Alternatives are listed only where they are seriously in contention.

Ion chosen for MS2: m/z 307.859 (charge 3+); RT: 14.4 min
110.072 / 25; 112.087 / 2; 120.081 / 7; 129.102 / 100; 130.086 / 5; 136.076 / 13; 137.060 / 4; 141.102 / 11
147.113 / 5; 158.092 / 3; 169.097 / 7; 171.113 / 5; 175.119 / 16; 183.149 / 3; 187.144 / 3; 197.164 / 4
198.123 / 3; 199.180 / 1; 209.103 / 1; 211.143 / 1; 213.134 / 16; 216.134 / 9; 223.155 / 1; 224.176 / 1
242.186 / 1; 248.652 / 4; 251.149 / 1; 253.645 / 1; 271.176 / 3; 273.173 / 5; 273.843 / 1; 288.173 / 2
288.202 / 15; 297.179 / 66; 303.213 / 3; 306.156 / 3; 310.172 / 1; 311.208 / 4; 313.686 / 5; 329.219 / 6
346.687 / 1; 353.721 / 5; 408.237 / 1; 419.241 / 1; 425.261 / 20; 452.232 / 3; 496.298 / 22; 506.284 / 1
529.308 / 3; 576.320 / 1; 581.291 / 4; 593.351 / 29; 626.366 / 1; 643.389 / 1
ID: KLSPHLAR (probable) / KLSPHALR (unlikely)
These differ by one swap of neighbours.
Chemical formula: C41H72N14O10
Bonds covered: 4 of 7
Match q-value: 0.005
Source protein: Dynein heavy chain domain-containing protein 1 (DNHD1, Q96M86)
Position in protein: 2857-2864
Protein's organism: Homo sapiens
Neutral mass: 920.555 Da
Termini: one end was not made by the enzyme
Residues whose order the peaks leave open: K1-L2, H5-A7
Fragment matches, assuming the first: 110.072 Imm-H, 112.087 Imm-R-17, 158.092 y1-17, 175.119 y1, 224.176 b2-18, 242.186 b2, 248.652 y4(2+), 297.179 y5(2+), 311.208 b3-18, 329.219 b3, 419.241 internal PHLA, 496.298 y4, 576.320 y5-17, 593.351 y5

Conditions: The sample comes from Homo sapiens. The sample: strain: 5-8F nasopharyngeal carcinoma cell line; material: cell lysate; health: nasopharyngeal carcinoma; extract: anti-EphA2 co-immunoprecipitate, SDS-PAGE in-gel tryptic digest. The sample was digested using trypsin. MS2 spectra: HCD, acquired on Q Exactive.